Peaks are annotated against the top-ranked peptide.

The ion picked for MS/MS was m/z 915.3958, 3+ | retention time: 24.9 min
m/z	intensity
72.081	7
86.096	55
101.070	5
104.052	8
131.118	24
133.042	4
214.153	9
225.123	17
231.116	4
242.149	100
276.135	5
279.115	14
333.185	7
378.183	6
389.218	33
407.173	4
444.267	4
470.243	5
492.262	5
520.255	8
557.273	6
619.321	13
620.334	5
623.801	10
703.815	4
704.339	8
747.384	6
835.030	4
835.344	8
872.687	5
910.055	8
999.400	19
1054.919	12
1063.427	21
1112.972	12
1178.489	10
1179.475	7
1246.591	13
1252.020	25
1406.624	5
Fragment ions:
333.185  y3 +GTR
470.243  y4 +H
557.273  y5 +S
704.339  y6 +F
1246.591  y11
623.801  y11(2+)
1406.624  y12 +C[+57.0215]
703.815  y12(2+)
999.400  y17(2+)
1063.427  y18(2+) +Q
1112.972  y19(2+) +V
1178.489  y20(2+) +M
1252.020  y21(2+) +F
242.149  b2 +LQ
389.218  b3 +F
520.255  b4 +M
619.321  b5 +V
747.384  b6 +Q
1054.919  y18-NH3(2+)
225.123  b2-NH3
214.153  a2
492.262  a4
231.116  MV internal
276.135  QF internal
279.115  FM internal
378.183  FMV internal
407.173  QFM internal
72.081  imm. V
86.096  imm. L/I
101.070  imm. Q
104.052  imm. M
133.042  imm. C(cam)
Proposed peptides:
* LQFMVQGC[+57.0215]ENMC[+57.0215]PSMNLFSHGTR: 99%
Calculated monoisotopic mass: 2743.1797 Da; Mass error: -5.2 ppm; Matched intensity: 88%; From protein: Acrosomal vesicle protein 1 (ACRV1, A0A3Q2I040); Protein positions: 156-178; Organism: Equus caballus

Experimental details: Source species: Equus caballus. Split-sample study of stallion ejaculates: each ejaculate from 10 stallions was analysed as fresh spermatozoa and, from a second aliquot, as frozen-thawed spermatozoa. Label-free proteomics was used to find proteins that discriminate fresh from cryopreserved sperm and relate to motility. Experimental condition: material: spermatozoa; method: reversed-phase UHPLC, positive ESI, Q-TOF, auto MS/MS, label-free. Cleavage enzyme: trypsin. Spectra were acquired by CID fragmentation.